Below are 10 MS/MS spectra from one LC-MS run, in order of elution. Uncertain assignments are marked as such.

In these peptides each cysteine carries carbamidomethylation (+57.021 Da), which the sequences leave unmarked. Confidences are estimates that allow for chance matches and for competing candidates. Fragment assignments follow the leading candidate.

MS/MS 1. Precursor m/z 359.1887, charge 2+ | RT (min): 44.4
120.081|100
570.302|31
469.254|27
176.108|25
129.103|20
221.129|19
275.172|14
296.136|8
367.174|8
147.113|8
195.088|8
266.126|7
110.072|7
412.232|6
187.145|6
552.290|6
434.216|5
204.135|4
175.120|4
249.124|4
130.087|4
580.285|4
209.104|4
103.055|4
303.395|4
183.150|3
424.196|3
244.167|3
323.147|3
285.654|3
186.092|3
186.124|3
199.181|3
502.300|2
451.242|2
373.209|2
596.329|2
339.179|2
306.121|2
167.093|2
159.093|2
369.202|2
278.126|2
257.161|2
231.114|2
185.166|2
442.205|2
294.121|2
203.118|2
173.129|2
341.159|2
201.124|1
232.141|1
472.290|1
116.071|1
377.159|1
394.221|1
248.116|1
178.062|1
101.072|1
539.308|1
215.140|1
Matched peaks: y1 +K (147.113), y2 +G (204.135), y3 +A (275.172), y4 +H (412.232), y5 +G (469.254), y6 +T (570.302), y6++ (285.654), b2 +FT (249.124), y1-H2O (129.103), y1-NH3 (130.087), y2-H2O (186.124), y3-H2O (257.161), y4-H2O (394.221), y6-H2O (552.290), b2-H2O (231.114), a2 (221.129), internal-GH-CO (167.093), internal-GH (195.088), internal-HA (209.104), internal-GHA (266.126), internal-TGH-H2O (278.126), internal-TGH (296.136), internal-GHAG (323.147), internal-TGHA (367.174), H immonium (110.072), F immonium (120.081)
Match: FTGHAGK
How sure: 0.99
Formula: C32H48N10O9

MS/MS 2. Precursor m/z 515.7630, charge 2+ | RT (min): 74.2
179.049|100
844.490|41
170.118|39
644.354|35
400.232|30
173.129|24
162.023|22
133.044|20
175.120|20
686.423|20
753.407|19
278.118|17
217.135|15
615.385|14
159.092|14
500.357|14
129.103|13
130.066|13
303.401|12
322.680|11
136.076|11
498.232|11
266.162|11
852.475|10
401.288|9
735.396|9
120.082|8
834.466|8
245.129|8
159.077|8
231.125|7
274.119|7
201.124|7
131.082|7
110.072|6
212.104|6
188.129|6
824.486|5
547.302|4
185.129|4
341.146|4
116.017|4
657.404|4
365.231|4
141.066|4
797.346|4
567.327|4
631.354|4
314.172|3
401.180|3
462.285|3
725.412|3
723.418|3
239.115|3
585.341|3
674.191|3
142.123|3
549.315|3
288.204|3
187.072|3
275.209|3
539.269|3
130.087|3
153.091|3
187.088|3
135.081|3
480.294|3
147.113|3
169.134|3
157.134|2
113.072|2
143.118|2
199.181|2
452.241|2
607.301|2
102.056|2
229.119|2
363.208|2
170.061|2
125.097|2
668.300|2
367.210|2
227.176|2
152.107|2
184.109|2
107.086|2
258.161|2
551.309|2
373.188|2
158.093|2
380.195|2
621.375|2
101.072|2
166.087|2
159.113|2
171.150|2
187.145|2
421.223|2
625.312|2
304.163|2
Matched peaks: y1 +C (179.049), y2 +V (278.118), b2 +KH (266.162), b3 +T (367.210), b4 +L (480.294), b5 +S (567.327), b6 +W (753.407), b7 +V (852.475), b4-H2O (462.285), b5-H2O (549.315), b6-H2O (735.396), b7-H2O (834.466), a6 (725.412), a7 (824.486), internal-SWV (373.188), H immonium (110.072), C(cam) immonium (133.044), W immonium (159.092)
Match: KHTLSWVC
How sure: 0.99
Formula: C46H71N13O12S

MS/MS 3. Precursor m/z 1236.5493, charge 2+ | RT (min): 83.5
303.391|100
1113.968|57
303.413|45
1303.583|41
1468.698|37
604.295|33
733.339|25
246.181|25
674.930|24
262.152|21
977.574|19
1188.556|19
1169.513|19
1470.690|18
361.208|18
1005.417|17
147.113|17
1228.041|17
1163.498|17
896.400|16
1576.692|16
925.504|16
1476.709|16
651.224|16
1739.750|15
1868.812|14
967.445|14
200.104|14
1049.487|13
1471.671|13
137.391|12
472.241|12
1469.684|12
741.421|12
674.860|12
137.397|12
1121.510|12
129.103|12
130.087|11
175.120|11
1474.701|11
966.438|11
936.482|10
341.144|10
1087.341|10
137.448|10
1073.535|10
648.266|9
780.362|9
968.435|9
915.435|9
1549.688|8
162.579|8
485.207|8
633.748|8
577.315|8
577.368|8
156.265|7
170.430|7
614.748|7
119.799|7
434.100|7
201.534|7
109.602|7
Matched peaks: y1 +K (147.113), y2 +V (246.181), y3 +D (361.208), y5 +NE (604.295), y6 +E (733.339), y7 +Y (896.400), y9 +CL (1169.513), b7 (780.362), b9 +HR (1073.535), b10 +D (1188.556), b11 +D (1303.583), b13 +CL (1576.692), b14 +Y (1739.750), b15 +E (1868.812), b18++ +NED (1113.968), b19++ +V (1163.498), y1-H2O (129.103), y1-NH3 (130.087), y4-H2O (472.241), parent-NH3++ (1228.041)
Match: GFNQYGLHRDDCLYENEDVK
How sure: 0.99
Formula: C106H154N30O37S

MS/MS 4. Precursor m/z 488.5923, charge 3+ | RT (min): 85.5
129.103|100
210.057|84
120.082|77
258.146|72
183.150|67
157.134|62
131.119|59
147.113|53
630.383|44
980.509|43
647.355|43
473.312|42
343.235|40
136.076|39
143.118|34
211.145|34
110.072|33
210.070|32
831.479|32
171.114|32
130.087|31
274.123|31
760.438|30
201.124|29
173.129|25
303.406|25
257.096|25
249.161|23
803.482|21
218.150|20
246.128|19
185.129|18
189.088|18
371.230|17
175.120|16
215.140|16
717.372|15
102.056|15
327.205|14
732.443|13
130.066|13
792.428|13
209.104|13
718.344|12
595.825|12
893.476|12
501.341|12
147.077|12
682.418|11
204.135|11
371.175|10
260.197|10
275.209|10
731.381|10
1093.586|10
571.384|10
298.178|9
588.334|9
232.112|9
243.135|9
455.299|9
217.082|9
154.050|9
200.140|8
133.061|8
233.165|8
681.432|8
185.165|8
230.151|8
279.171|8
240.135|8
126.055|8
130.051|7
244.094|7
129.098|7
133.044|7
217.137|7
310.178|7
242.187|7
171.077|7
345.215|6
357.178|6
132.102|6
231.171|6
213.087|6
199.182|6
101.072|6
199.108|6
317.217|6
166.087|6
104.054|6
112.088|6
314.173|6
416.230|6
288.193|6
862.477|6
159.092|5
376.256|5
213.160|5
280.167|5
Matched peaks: y1 +K (147.113), y2 +K (275.209), y3 +T (376.256), y4 +P (473.312), y5 +D (588.334), y7 +GF (792.428), y8 +T (893.476), y9 +S (980.509), y10 +L (1093.586), y11++ +P (595.825), b2 +LC (274.123), b3 +P (371.175), y1-H2O (129.103), y1-NH3 (130.087), y4-H2O (455.299), a2 (246.128), internal-PLS-H2O (280.167), internal-PLS (298.178), internal-PTK (327.205), F immonium (120.082), C(cam) immonium (133.044)
Match: LCPLSTGFDPTKK
How sure: 0.99
Formula: C65H106N16O20S

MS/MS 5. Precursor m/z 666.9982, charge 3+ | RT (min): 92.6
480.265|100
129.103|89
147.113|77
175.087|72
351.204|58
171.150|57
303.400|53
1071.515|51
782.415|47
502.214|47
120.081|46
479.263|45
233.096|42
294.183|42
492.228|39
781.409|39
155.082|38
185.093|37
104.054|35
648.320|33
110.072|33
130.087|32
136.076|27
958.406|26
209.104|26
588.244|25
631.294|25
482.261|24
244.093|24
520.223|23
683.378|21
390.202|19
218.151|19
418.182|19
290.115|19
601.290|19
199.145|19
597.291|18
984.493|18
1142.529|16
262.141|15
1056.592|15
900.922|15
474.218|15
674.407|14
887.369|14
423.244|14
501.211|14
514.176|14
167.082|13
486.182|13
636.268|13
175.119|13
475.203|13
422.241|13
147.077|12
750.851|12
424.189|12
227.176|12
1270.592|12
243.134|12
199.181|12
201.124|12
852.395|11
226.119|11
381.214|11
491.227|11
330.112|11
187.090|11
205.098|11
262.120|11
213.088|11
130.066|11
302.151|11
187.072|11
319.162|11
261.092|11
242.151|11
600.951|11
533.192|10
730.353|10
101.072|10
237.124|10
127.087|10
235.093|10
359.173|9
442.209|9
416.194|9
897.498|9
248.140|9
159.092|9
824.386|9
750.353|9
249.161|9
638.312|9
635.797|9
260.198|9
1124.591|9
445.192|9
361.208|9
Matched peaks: y1 +K (147.113), y2 +D (262.141), y3 +V (361.208), y5 +CD (636.268), y7 +NH (887.369), y8 +A (958.406), y10 +AL (1142.529), y12 +GA (1270.592), y12++ (635.797), y15++ +GTA (750.353), y17++ +GF (852.395), y18++ +P (900.922), y18+++ (600.951), b2 +VV (199.145), y1-H2O (129.103), y1-NH3 (130.087), a2 (171.150), H immonium (110.072), F immonium (120.081), y18+++ iso1 (601.290), y15++ iso1 (750.851)
Match: VVPGFGTAGAALANHCDVDK
How sure: 0.99
Formula: C86H135N25O28S

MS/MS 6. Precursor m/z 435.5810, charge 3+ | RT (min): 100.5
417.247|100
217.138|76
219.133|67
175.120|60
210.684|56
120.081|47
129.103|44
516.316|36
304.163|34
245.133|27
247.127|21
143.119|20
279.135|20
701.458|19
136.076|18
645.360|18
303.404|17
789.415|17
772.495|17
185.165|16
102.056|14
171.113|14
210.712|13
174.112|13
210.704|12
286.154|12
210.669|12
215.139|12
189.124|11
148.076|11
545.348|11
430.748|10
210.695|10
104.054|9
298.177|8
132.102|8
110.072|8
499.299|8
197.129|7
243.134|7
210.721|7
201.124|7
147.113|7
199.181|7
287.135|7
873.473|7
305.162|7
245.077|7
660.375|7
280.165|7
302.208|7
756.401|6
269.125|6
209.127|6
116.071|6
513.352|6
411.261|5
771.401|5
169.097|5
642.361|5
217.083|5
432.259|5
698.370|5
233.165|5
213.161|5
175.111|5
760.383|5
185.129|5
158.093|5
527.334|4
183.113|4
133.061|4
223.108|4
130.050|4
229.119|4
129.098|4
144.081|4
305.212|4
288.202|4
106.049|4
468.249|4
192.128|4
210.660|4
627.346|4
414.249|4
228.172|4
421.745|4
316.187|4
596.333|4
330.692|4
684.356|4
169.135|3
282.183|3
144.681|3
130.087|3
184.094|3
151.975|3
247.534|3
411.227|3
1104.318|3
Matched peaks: y1 +R (175.120), y3 +IE (417.247), y3++ (209.127), y4 +V (516.316), y5 +E (645.360), y6 +D (760.383), y7 +L (873.473), b2 +(+27.99)-FK (304.163), b3 +K (432.259), b4 +L (545.348), b5 +D (660.375), b5++ (330.692), b6 +E (789.415), y1-NH3 (158.093), y5-H2O (627.346), b2-H2O (286.154), b3-H2O (414.249), b4-H2O (527.334), b5-H2O (642.361), b6-H2O (771.401), a1 (148.076), E immonium (102.056), F immonium (120.081)
Match: (+27.99)-FKKLDEVIER
How sure: 0.80
Close rivals: FKK(+27.99)LDEVIER - 0.05

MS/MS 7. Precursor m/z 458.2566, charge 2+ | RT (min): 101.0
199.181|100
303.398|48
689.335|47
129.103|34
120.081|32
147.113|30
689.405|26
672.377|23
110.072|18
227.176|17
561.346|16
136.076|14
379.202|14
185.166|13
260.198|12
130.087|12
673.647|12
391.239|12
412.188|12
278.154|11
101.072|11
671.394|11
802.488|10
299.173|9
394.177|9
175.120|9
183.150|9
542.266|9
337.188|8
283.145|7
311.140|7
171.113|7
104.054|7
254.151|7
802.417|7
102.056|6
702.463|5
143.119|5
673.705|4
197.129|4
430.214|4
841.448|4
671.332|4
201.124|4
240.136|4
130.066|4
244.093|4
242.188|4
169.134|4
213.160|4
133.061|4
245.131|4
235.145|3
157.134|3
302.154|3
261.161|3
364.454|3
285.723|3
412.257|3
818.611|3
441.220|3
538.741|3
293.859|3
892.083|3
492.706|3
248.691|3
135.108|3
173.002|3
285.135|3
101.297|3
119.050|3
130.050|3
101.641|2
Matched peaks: y1 +K (147.113), y2 +M (278.154), y3 +T (379.202), y4 +Y (542.266), y5 +F (689.335), y6 +I (802.417), b2 +LI (227.176), y1-H2O (129.103), y1-NH3 (130.087), a2 (199.181), internal-FYT-H2O (394.177), internal-FYT (412.188), M immonium (104.054), F immonium (120.081), Y immonium (136.076)
Match: LIFYTMK
How sure: 0.99
Formula: C45H70N8O10S

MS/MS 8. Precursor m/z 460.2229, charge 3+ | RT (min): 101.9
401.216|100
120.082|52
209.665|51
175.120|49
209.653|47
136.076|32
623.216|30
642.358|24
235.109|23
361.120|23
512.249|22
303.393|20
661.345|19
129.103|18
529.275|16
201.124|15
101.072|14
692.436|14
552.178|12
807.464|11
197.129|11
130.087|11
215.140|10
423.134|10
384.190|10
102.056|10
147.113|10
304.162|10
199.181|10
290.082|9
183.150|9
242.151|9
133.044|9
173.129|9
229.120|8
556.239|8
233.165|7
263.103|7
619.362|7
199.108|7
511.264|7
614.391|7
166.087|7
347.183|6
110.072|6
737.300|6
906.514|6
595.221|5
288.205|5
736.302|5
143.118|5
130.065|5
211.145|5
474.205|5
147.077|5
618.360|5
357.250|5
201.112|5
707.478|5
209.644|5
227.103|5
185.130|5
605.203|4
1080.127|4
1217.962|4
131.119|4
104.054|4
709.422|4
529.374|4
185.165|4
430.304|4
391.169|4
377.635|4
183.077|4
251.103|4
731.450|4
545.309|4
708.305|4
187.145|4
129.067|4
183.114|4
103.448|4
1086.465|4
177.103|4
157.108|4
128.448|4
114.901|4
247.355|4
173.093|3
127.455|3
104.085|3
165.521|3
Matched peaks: y1 +R (175.120), y2 +E (304.162), y3 +P (401.216), y3++ (201.112), y4 +Q (529.275), y5 +L (642.358), b2 +DF (263.103), b3 +C (423.134), b4 +E (552.178), b5 +A (623.216), b6 +I (736.302), y1-H2O (157.108), y3-NH3 (384.190), y4-H2O (511.264), y4-NH3 (512.249), b5-H2O (605.203), a2 (235.109), a5 (595.221), a6 (708.305), internal-CEA (361.120), internal-CEAI (474.205), Q immonium (101.072), E immonium (102.056), F immonium (120.082), C(cam) immonium (133.044), b6 iso1 (737.300)
Match: DFCEAILQPER selected as M+1
How sure: 0.99
Formula: C59H92N16O20S

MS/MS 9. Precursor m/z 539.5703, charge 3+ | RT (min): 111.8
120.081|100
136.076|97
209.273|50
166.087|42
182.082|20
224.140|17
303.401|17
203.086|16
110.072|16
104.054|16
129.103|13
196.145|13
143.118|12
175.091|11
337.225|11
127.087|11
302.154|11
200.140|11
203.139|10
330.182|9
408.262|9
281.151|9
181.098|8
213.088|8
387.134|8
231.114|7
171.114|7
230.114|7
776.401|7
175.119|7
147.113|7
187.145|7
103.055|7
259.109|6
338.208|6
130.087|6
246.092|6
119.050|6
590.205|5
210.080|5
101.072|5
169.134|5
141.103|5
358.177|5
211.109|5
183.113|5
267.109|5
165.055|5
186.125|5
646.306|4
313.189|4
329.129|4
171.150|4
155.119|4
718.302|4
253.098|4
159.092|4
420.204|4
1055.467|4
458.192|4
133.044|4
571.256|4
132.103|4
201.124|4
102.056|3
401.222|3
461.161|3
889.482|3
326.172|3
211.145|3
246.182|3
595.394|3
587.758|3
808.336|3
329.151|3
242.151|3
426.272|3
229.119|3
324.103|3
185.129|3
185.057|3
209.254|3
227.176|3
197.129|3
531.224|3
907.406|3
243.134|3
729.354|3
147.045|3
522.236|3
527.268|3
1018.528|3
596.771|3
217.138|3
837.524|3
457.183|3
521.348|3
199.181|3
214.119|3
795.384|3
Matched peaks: y1 +F (166.087), y2 +Y (329.151), b2 +YC (324.103), b3 +H (461.161), b4 +E (590.205), b5 +K (718.302), b8++ +PDL (522.236), b9++ +M (587.758), b7-NH3++ (457.183), internal-PDL (326.172), internal-PDLMN (571.256), E immonium (102.056), M immonium (104.054), H immonium (110.072), F immonium (120.081), C(cam) immonium (133.044), Y immonium (136.076)
Match: YCHEKPDLMNYF
How sure: 0.85
Formula: C73H101N17O21S2

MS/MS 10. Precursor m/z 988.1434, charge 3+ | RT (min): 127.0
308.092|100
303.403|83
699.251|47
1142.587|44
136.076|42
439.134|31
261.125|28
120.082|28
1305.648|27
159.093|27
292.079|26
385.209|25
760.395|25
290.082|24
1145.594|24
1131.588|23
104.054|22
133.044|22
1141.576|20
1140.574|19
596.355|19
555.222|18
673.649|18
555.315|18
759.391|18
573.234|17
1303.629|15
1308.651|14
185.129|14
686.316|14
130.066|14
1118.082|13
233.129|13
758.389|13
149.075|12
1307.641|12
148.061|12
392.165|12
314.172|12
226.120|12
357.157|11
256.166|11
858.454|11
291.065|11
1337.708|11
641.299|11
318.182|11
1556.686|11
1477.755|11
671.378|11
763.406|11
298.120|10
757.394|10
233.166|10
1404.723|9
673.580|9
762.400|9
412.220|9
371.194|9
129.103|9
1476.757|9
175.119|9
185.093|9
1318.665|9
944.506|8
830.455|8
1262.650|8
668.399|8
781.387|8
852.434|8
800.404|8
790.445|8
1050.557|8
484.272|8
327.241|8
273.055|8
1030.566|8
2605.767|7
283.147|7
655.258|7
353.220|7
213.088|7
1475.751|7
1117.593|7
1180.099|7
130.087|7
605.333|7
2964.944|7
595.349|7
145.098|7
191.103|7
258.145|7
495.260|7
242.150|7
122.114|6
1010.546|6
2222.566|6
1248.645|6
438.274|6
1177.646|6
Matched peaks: y1 +E (148.061), y2 +C (308.092), y3 +M (439.134), y5 +PY (699.251), y12 (1556.686), b7 (800.404), b11 (1305.648), b12 +V (1404.723), b19++ (1131.588), b20++ +P (1180.099), y2-H2O (290.082), b3-H2O (357.157), b10-H2O (1140.574), b22-NH3++ (1318.665), internal-PYM (392.165), M immonium (104.054), F immonium (120.082), C(cam) immonium (133.044), Y immonium (136.076), W immonium (159.093), b10-H2O iso1 (1141.576), b10-H2O iso2 (1142.587)
Match: WTSPQSIKETFVPLRDVNYPYMCE selected as M+2
How sure: 0.90
Formula: C134H198N32O40S2

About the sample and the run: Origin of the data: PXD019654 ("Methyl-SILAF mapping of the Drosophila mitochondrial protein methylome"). The sample material stems from Drosophila melanogaster. Digest: trypsin. Fragmentation mode: HCD.